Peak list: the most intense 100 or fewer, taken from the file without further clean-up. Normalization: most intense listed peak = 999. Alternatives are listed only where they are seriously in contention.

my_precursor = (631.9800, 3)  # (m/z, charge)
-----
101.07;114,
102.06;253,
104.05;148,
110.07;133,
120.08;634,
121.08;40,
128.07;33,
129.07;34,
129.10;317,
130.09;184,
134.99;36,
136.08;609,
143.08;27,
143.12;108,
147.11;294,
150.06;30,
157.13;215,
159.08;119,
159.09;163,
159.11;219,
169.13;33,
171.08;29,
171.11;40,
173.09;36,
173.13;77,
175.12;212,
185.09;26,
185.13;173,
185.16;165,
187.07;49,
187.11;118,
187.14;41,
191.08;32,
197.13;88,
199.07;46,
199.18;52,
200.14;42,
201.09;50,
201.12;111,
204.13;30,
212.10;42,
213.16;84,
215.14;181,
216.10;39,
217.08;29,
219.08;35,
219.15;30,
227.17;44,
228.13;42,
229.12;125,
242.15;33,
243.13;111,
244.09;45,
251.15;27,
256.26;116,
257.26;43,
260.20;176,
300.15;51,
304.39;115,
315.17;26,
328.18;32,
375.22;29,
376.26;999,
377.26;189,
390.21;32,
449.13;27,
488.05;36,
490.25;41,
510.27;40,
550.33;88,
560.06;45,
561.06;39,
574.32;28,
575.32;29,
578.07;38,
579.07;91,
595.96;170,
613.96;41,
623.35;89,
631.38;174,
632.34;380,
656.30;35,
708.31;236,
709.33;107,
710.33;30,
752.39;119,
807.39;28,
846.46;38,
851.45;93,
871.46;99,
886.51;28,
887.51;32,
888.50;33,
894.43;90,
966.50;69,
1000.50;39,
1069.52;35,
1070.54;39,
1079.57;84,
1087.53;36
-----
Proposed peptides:
1. SVLHLTGYESVSMDDLK	very high, 99%
Mods: none
Monoisotopic mass: 1892.9190 Da
Error: -0.4 ppm
Matched intensity: 31%
Cleavages seen: 10 of 16
Order not shown by the fragments: S1-V2, L3-L5, T6-Y8, S12-M13
Marked peaks: immonium E at 102.06, immonium M at 104.05, immonium H at 110.07, y1-H2O at 129.10, y1-NH3 at 130.09, immonium Y at 136.08, y1 at 147.11, a2 at 159.11, b2 at 187.11, y2 at 260.20, y3 at 375.22, SMDD internal at 449.13, y4 at 490.25, b5 at 550.33, y6 at 708.31, y7 at 807.39, b8 at 871.46, y8 at 894.43, b9 at 1000.50, b10-H2O at 1069.52, b10 at 1087.53

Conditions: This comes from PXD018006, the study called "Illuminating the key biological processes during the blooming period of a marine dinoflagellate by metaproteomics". Organism: Prorocentrum donghaiense. Sample conditions: material: cells (field phytoplankton); setting: coastal sea, dinoflagellate bloom area; extract: tryptic peptides, high-pH reversed-phase fraction. Enzyme: trypsin. The spectra come from Q Exactive HF, and fragmentation was by HCD.